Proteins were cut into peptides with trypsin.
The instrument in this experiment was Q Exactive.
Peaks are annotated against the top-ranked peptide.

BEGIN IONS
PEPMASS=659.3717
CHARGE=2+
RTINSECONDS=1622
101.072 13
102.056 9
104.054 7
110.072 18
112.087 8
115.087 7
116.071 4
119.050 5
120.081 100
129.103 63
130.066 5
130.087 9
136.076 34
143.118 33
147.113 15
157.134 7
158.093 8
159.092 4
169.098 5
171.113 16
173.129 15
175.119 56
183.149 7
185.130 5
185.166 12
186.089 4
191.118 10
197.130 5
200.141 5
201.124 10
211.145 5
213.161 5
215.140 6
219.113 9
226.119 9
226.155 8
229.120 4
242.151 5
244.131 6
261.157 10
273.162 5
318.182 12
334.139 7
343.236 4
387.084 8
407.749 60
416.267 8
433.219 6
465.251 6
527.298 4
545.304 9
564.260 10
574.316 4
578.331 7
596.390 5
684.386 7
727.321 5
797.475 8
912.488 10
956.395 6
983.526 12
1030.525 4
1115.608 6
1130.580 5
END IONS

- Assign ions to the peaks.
  175.119 = y1 +R | 416.267 = y3 +QI | 545.304 = y4 +E | 407.749 = y6++ +IR | 574.316 = y9++ +FAD | 171.113 = b2 +GL | 318.182 = b3 +F | 1030.525 = b9 | 158.093 = y1-NH3 | 527.298 = y4-H2O | 684.386 = y5-NH3 | 912.488 = y7-NH3 | 983.526 = y8-NH3 | 143.118 = a2 | 191.118 = internal FA-CO | 201.124 = internal DI-CO | 219.113 = internal FA | 229.120 = internal DI | 242.151 = internal QI | 334.139 = internal FAD | 101.072 = imm(Q) | 102.056 = imm(E) | 112.087 = imm(R-NH3) | 120.081 = imm(F)

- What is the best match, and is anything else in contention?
  GLFADIREQIR (99%)

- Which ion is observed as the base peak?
  Peak at m/z 120.081, assigned imm(F): the immonium ion of phenylalanine.

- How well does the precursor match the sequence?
  Calculated m/z: 659.3673; error: +6.6 ppm.

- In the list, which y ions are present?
  y1, y3, y4, y6 and y9.